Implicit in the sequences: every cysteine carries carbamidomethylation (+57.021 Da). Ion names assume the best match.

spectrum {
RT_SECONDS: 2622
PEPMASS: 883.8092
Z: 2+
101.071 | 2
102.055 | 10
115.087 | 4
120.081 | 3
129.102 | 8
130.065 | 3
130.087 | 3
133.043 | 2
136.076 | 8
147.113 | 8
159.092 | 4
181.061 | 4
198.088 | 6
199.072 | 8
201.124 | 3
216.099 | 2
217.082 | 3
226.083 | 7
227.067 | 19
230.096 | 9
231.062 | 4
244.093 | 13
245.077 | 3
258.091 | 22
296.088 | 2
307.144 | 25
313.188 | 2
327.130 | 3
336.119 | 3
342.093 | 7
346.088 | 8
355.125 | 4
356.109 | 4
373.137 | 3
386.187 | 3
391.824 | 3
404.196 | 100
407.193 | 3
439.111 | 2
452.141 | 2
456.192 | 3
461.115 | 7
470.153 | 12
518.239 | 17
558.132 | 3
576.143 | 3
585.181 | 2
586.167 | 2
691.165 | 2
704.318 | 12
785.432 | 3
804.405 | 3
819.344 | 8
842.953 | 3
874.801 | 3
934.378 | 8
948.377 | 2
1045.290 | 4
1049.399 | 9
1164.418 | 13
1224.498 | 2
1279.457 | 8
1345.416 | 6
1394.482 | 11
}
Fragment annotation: 147.113 is y1 +K, 307.144 is y2 +C, 404.196 is y3 +P, 518.239 is y4 +N, 704.318 is y5 +W, 819.344 is y6 +D, 934.378 is y7 +D, 1049.399 is y8 +D, 1164.418 is y9 +D, 1279.457 is y10 +D, 1394.482 is y11 +N(deam), 244.093 is b2 +QD, 373.137 is b3 +E, 129.102 is y1-18, 130.087 is y1-17, 386.187 is y3-18, 226.083 is b2-18, 227.067 is b2-17, 355.125 is b3-18, 356.109 is b3-17, 470.153 is b4-18, 585.181 is b5-18, 586.167 is b5-17, 1045.290 is b9-18, 1345.416 is b11-18, 101.071 is a1, 216.099 is a2, 874.801 is parent-18^2, 217.082 is DE-28 internal, 230.096 is PC-28 internal, 231.062 is N(deam)D internal, 245.077 is DE internal, 258.091 is PC internal, 346.088 is N(deam)DD internal, 461.115 is N(deam)DDD internal, 102.055 is Imm-E, 133.043 is Imm-C(cam), 159.092 is Imm-W
Candidate peptides:
- QDEN(deam)DDDDDWNPCK	high
Formula: C69H95N19O34S; Calculated monoisotopic mass: 1765.6010 Da; Precursor mass error: +1.6 ppm; Share of listed intensity explained: 81%; Protein match: Importin subunit beta-1 (KPNB1, Q14974); Location: 333-346; Protein's organism: Homo sapiens; Order taken from the database: Q1-D2

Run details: This sample is of Homo sapiens origin. Sample conditions: material: T lymphocyte nuclei; extract: TiO2 phosphopeptide enrichment; silac mix: resting vs IL-2 stimulated 5 min. The digest was prepared with trypsin. Fragmented by HCD.